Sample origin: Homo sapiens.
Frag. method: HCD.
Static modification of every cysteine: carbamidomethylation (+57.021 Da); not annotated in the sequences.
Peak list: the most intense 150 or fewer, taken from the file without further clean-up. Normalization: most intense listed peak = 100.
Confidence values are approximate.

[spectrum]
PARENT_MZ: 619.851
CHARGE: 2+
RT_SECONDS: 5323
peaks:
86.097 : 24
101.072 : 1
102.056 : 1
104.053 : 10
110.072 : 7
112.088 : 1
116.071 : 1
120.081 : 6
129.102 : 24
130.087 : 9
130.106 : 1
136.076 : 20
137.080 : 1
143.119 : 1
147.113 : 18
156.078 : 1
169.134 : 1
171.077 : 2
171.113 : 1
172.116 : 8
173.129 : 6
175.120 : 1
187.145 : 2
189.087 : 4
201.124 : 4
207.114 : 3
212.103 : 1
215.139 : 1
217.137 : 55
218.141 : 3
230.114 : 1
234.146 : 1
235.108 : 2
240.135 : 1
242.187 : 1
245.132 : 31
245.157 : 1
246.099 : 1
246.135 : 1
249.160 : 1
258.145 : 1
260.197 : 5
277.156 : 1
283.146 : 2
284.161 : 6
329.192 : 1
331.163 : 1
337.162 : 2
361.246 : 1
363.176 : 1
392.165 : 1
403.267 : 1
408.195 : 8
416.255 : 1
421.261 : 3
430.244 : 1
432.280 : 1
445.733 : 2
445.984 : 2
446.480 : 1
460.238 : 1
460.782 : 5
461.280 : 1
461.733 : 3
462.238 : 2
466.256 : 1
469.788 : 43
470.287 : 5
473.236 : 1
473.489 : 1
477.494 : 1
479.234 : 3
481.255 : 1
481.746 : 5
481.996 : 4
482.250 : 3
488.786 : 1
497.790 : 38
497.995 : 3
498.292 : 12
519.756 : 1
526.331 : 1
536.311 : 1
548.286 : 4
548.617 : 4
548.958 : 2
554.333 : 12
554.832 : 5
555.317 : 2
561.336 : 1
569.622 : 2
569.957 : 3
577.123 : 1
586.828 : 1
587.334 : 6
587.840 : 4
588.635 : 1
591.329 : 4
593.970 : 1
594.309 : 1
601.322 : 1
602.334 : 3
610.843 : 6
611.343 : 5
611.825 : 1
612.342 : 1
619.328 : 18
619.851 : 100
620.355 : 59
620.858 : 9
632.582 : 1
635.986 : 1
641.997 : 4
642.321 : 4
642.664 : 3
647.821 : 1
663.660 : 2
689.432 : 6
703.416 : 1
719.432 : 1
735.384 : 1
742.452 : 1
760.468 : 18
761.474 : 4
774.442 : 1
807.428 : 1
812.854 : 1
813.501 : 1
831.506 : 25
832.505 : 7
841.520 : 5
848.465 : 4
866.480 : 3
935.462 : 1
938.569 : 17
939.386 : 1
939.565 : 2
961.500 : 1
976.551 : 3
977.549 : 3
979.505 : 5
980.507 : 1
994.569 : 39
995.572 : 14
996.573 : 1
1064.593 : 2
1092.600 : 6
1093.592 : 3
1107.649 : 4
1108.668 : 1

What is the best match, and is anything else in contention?
1. MLYAATRATLK: secure, 99%

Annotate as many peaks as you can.
| m/z | ion |
|---|---|
| 619.851 | prec++ |
| 620.355 | prec++ 13C |
| 217.137 | a2+ |
| 994.569 | y9+ |
| 497.790 | y9++ |
| 245.132 | b2+ |
| 831.506 | y8+ |
| 129.102 | y1-H2O+ |
| 86.097 | L/I immonium |
| 136.076 | Y immonium |
| 147.113 | y1+ |
| 760.468 | y7+ |
| 995.572 | y9+ 13C |
| 554.333 | y10++ |
| 498.292 | y9++ 13C |
| 104.053 | M immonium |
| 130.087 | y1-NH3+ |
| 620.858 | prec++ 13C2 |
| 408.195 | b3+ |
| 832.505 | y8+ 13C |
| 610.843 | prec-H2O++ |
| 689.432 | y6+ |
| 1092.600 | b10+ |
| 611.343 | prec-H2O++ 13C |
| 260.197 | y2+ |
| 554.832 | y10++ 13C |
| 979.505 | b9+ |
| 481.746 | b9-NH3++ |
| 761.474 | y7+ 13C |
| 1107.649 | y10+ |
| 976.551 | y9-H2O+ |
| 482.250 | b9-NH3++ 13C |
| 218.141 | a2+ 13C |
| 479.234 | b4+ |
| 207.114 | internal YA-CO |
| 977.549 | y9-H2O+ 13C |
| 1064.593 | a10+ |
| 187.145 | internal TL-CO |
| 235.108 | internal YA |
| 980.507 | b9+ 13C |
| 242.187 | y2-H2O+ |
| 277.156 | internal LY |
| 246.135 | b2+ 13C |
| 813.501 | y8-H2O+ |
| 361.246 | y3+ |
| 488.786 | y9-H2O++ |
| 249.160 | internal LY-CO |
| 996.573 | y9+ 13C2 |
| 481.255 | b9-H2O++ |
| 807.428 | b7+ |
| 112.088 | R-NH3 immonium |
| 215.139 | internal TL |
| 432.280 | y4+ |
| 742.452 | y7-H2O+ |
| 430.244 | internal TRAT |
| 137.080 | Y immonium 13C |
| 961.500 | b9-H2O+ |
| 416.255 | y8++ |
| 329.192 | internal ATR |
| 130.106 | y1-H2O+ 13C |

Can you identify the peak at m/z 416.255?
m/z 416.255 is due to y8++, that is, the last 8 residues (AATRATLK), charge 2+.

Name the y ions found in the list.
y1, y2, y3, y4, y6, y7, y8, y9 and y10.